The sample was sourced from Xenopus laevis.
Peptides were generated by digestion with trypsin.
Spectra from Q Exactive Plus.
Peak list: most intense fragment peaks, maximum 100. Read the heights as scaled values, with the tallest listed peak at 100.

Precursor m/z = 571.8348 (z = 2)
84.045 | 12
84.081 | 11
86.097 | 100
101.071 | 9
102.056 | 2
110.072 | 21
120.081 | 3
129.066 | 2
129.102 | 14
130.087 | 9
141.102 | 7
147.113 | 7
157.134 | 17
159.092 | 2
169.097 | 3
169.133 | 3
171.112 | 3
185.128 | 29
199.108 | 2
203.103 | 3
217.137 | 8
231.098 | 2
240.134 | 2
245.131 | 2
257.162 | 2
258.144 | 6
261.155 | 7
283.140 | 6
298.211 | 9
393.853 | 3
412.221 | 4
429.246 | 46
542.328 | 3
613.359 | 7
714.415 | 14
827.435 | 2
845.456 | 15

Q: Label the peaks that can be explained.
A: {"y1 +K": 147.113, "y2 +N": 261.155, "y5 +LPA": 542.328, "y6 +A": 613.359, "y8 +MT": 845.456, "b2 +AL": 185.128, "b3 +I": 298.211, "b4 +M": 429.246, "b7 +TAL": 714.415, "y1-H2O": 129.102, "y1-NH3": 130.087, "y4-NH3": 412.221, "y8-H2O": 827.435, "a2": 157.134, "int(PA-CO)": 141.102, "int(PA)": 169.097, "int(IM-CO)": 217.137, "int(IM)": 245.131, "int(PAN)": 283.140, "imm. K-NH3": 84.081, "imm. L/I": 86.097}

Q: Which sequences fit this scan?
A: {"ALIMTALPANK": "very high"}